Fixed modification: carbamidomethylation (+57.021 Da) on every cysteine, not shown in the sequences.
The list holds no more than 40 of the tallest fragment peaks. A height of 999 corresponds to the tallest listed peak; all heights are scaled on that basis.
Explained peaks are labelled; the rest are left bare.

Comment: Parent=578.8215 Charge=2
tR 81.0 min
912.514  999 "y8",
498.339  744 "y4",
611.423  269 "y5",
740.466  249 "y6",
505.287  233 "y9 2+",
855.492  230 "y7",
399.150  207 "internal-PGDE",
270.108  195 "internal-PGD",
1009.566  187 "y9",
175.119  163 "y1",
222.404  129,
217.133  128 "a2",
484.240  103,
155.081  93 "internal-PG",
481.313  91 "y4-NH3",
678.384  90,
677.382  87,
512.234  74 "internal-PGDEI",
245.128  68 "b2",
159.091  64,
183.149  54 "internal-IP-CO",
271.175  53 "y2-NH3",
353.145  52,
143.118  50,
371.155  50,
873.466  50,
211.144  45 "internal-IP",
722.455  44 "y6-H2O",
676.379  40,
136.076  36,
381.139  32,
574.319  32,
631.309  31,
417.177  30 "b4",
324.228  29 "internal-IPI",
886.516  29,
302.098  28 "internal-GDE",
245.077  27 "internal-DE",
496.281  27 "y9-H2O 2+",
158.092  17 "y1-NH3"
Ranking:
  FPGDEIPIIR, probability 99%
Modifications: none
Calculated monoisotopic mass: 1155.6288 Da
Explained intensity: 83%
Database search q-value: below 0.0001

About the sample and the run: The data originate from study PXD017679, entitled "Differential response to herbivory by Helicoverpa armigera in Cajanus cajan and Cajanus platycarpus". Taxon: Cajanus cajan. Recorded for this sample: material: leaf. Proteins were proteolysed with trypsin. Measurements were performed with Q Exactive HF as the instrument.